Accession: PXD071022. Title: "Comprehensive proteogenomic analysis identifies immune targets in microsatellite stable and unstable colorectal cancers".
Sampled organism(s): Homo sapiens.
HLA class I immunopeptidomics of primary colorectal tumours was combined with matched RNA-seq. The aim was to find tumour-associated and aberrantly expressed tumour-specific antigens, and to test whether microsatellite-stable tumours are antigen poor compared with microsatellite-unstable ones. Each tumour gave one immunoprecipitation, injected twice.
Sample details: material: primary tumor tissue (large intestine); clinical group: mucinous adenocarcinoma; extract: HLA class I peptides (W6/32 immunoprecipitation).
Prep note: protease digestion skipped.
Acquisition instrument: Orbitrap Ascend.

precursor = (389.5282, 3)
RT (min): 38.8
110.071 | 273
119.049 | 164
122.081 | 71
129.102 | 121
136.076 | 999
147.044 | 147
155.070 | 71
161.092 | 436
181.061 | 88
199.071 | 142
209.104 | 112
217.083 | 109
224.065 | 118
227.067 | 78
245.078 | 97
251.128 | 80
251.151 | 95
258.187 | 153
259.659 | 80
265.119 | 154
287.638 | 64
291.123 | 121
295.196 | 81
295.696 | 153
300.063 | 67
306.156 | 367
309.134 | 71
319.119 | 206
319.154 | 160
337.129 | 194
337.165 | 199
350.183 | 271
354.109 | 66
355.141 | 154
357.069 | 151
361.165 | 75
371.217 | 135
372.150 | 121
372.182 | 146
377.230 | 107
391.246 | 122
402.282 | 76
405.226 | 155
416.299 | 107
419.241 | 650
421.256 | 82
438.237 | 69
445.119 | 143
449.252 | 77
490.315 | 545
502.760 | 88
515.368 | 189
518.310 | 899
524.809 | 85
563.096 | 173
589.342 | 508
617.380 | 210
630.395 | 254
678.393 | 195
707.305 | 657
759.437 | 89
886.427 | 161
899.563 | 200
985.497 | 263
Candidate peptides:
- YEDEDLRKV [0.99]
Modified residues: none | Elemental formula: C50H79N13O19 | Calculated mass: 1165.5615 Da | Error: +1.1 ppm | Explained intensity: 19% | Backbone bonds with an ion: 4 of 8 | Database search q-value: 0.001 | Protein: Phosphofurin acidic cluster sorting protein 1 (PACS1, Q6VY07) | Residues: 303-311 | Species: Homo sapiens | Observed mass: 1165.563 Da | Residues the ladder does not order: Y1-D3, R7-V9
Peak assignments:
136.076 → immonium Y
258.187 → y4++
265.119 → a2
371.217 → y6-H2O++
402.282 → y3
515.368 → y4
630.395 → y5
759.437 → y6
985.497 → y8-H2O